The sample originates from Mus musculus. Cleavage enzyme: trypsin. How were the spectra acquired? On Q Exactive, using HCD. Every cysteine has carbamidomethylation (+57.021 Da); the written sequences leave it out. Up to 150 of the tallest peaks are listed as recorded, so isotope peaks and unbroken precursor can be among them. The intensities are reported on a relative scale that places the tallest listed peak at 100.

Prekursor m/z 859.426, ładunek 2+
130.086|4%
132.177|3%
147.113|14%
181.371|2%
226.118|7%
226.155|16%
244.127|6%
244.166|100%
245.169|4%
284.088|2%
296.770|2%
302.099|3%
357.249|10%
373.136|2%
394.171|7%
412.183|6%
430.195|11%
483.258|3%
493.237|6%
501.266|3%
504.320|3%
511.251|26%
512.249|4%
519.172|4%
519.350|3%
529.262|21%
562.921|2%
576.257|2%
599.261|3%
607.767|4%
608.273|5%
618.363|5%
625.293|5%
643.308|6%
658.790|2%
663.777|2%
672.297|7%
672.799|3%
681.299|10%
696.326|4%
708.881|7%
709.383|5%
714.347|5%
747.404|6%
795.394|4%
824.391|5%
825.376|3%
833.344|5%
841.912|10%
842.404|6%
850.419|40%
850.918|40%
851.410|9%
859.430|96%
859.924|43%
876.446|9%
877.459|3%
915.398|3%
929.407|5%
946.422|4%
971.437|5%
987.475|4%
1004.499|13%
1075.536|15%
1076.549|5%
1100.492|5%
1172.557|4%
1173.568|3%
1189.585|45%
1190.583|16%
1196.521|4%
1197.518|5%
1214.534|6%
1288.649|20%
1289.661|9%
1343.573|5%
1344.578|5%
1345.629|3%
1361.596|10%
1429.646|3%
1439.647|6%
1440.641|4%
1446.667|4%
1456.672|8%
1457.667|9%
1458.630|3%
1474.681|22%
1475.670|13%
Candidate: EGDKVNAQEENFLPK
Confidence: almost certain, 99%
Modifications: none; Formula: C74H116N20O27; Monoisotopic mass: 1716.8319 Da; Cleavages seen: 12 of 14; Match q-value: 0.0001; Source protein: Extracellular sulfatase Sulf-2 (Sulf2, Q8CFG0); Location: 424-438; Organism: Mus musculus; Observed mass: 1716.837 Da; Residues whose order the peaks leave open: E1-D3
Fragment ions:
244.166,y2+
1189.585,y10+
850.918,precursor-H2O++ M+1
850.419,precursor-H2O++
511.251,b5-H2O+
1474.681,b13+
529.262,b5+
1288.649,y11+
226.155,y2-H2O+
1190.583,y10+ M+1
1075.536,y9+
147.113,y1+
1004.499,y8+
430.195,b4+
681.299,b12++
357.249,y3+
1361.596,b12+
1457.667,b13-NH3+
1289.661,y11+ M+1
876.446,y7+
1456.672,b13-H2O+
708.881,y12++
672.297,b12-H2O++
412.183,b4-H2O+
747.404,y6+
244.127,internal-DK
1214.534,b11+
643.308,b6+
709.383,y12++ M+1
971.437,b9+
1343.573,b12-H2O+
625.293,b6-H2O+
1100.492,b10+
1197.518,b11-NH3+
824.391,b8-H2O+
1076.549,y9+ M+1
608.273,b11++ M+1
714.347,b7+
618.363,y5+
1344.578,b12-H2O+ M+1
1172.557,y10-NH3+
1196.521,b11-H2O+
607.767,b11++
245.169,y2+ M+1
987.475,y8-NH3+
130.086,y1-NH3+
696.326,b7-H2O+
825.376,b8-NH3+
599.261,b11-NH3++
1173.568,y10-NH3+ M+1
501.266,a5+
302.099,b3+
672.799,b12-H2O++ M+1
504.320,y4+
373.136,internal-EEN
284.088,b3-H2O+